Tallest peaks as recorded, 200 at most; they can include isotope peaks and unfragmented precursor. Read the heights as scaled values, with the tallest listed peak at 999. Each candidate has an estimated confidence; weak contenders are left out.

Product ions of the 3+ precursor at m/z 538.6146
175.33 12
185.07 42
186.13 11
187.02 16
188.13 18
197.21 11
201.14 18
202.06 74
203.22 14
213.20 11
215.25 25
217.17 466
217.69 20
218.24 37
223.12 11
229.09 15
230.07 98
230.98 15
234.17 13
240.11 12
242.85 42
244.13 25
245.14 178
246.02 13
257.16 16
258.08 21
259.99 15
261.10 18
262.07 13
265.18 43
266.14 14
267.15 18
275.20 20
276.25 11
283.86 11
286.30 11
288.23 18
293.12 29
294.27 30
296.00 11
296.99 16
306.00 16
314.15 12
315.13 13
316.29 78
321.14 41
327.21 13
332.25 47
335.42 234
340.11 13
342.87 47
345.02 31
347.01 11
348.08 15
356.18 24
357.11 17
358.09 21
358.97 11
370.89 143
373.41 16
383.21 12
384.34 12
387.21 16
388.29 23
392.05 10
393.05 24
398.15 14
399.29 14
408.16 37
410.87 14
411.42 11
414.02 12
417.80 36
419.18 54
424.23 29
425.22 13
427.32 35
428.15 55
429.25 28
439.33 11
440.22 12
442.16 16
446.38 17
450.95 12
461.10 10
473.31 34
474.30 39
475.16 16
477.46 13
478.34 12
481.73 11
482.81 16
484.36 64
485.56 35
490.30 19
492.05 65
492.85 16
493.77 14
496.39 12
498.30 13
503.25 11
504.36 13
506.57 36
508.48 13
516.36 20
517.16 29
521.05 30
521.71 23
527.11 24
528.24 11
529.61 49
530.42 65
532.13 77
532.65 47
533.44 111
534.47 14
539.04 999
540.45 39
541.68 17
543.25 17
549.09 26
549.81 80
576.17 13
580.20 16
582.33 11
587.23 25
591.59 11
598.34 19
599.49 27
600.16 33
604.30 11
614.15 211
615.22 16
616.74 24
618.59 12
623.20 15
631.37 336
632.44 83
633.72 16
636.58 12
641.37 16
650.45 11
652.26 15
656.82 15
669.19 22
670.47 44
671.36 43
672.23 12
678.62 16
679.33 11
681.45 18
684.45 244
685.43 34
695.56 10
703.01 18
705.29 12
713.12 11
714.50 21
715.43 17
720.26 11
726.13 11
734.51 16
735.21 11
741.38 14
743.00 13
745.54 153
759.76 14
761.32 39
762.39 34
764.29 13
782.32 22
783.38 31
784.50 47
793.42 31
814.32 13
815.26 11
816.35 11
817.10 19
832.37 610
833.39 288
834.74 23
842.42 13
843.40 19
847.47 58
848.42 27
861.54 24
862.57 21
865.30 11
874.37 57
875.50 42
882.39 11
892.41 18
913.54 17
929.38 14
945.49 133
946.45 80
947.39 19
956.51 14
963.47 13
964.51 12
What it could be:
  REVFHALEDELQK | 99%
Mods: none; Molecular formula: C71H112N20O23; Calculated monoisotopic mass: 1612.8209 Da; Mass error: +0.7 ppm; Backbone bonds with an ion: 7 of 12; Source protein: Dystonin (Dst, Q91ZU6); Residues: 1225-1237; Protein's organism: Mus musculus
Matched peaks:
- y2+, 275.20
- b5++, 335.42
- b6++, 370.89
- y3+, 388.29
- b8++, 492.05
- b4+, 532.13
- b10++, 614.15
- y6+, 761.32
- y7+, 874.37
- y8+, 945.49
- y8+ 13C, 946.45

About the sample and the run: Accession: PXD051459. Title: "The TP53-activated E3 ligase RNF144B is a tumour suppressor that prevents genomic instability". Taxon: Mus musculus. Sample conditions: material: oncogene-expressing (E1A, HRas G12V) mouse embryonic fibroblasts; genotype: control shRNA (Renilla); medium: DMEM with 10% FBS. Cleaved with trypsin. Instrument: Orbitrap Eclipse; fragmentation: HCD. MS2 resolution: low (0.5 m/z tolerance).